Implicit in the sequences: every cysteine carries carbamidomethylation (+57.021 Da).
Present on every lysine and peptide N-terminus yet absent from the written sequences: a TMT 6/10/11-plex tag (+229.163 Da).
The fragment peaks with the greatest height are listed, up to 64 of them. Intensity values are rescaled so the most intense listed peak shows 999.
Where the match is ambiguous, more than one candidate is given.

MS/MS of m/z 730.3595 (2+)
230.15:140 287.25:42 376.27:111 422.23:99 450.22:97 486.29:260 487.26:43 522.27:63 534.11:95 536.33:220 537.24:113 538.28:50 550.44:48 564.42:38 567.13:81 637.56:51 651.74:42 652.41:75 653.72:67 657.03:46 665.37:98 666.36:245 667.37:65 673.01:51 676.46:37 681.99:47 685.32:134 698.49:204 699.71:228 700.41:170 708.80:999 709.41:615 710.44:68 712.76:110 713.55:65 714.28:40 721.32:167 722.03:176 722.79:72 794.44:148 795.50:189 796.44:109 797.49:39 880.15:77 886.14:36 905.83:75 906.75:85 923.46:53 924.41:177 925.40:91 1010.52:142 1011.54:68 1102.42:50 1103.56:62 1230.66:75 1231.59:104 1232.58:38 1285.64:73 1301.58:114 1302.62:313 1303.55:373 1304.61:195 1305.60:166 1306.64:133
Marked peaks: 376.27 = y1 +K, 536.33 = y2 +C, 665.37 = y3 +E, 794.44 = y4 +E, 923.46 = y5 +E, 1010.52 = y6 +S, 287.25 = b1 +G, 450.22 = b2 +Y, 666.36 = b4 +SE, 795.50 = b5 +E, 924.41 = b6 +E, 422.23 = a2, 721.32 = precursor-H2O^2, 667.37 = b4+i, 796.44 = b5+i, 925.40 = b6+i, 1011.54 = y6+i
Suggested sequence: GYSEEECK
Conf.: 0.99
Close rivals: none in contention
Modified residues: only the fixed ones
Calculated monoisotopic mass: 1458.7066 Da
Backbone bonds with an ion: 7 of 7
Neutral mass: 1458.704 Da
Cleavage: one end was not made by the enzyme

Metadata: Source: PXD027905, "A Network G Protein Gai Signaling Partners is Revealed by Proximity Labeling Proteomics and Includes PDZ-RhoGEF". The sample was prepared from Homo sapiens. Protease: trypsin. Acquired on Orbitrap Fusion with CID. Low-resolution MS/MS; allow 0.5 m/z on fragment masses.